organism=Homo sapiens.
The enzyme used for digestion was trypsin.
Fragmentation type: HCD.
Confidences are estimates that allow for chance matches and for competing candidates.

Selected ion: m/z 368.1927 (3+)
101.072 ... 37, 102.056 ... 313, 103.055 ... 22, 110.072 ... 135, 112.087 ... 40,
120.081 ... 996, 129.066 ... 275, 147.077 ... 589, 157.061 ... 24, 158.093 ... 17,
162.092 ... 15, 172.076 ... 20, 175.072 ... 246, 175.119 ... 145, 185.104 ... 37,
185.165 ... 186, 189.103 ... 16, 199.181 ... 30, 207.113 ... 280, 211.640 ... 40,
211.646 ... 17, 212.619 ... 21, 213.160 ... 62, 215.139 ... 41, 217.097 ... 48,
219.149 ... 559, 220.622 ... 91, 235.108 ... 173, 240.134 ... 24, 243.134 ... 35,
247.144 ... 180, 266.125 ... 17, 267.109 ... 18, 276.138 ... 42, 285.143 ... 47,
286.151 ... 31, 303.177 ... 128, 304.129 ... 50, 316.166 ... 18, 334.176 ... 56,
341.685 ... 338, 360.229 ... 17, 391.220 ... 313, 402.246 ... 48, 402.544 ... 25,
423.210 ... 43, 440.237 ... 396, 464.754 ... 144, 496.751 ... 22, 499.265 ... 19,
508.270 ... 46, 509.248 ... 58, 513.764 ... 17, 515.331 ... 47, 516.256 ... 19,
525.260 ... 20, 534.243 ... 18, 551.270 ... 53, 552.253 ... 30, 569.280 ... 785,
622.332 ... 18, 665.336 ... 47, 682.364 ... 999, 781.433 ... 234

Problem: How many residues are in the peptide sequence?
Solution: Residues: 9.

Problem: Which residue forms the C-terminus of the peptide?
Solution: It is arginine (R).

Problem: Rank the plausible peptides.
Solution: SSFVIEHQR
Match probability: 99%
Runners-up: nothing close

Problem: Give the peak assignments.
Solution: immonium Q at 101.072, immonium E at 102.056, immonium H at 110.072, immonium R-NH3 at 112.087, immonium F at 120.081, a2 at 147.077, b2-H2O at 157.061, y1-NH3 at 158.093, b2 at 175.072, y1 at 175.119, int. VI-CO at 185.165, int. SF-CO at 207.113, int. VI at 213.160, int. IE-CO at 215.139, int. SF-H2O at 217.097, int. FV-CO at 219.149, y3++ at 220.622, int. SF at 235.108, int. IE at 243.134, int. FV at 247.144, int. HQ at 266.125, int. EH at 267.109, y4-H2O++ at 276.138, y4++ at 285.143, y2-NH3 at 286.151, y2 at 303.177, b3-H2O at 304.129, int. SFV-H2O at 316.166, int. SFV at 334.176, y5++ at 341.685, int. FVI at 360.229, y6++ at 391.220, y3-NH3 at 423.210, y3 at 440.237, y7++ at 464.754, y8-H2O++ at 499.265, y8++ at 508.270, y4-H2O at 551.270, y4-NH3 at 552.253, y4 at 569.280, y5-NH3 at 665.336, y5 at 682.364, y6 at 781.433

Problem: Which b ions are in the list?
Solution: b2.

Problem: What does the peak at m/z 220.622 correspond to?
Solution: m/z 220.622 = y3++; the last 3 residues (HQR), charge 2+.

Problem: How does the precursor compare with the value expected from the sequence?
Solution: theoretical_mz=368.1928; error=-0.4 ppm.

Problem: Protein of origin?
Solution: Zinc finger protein 189 (ZNF189, O75820), residues 188 to 196.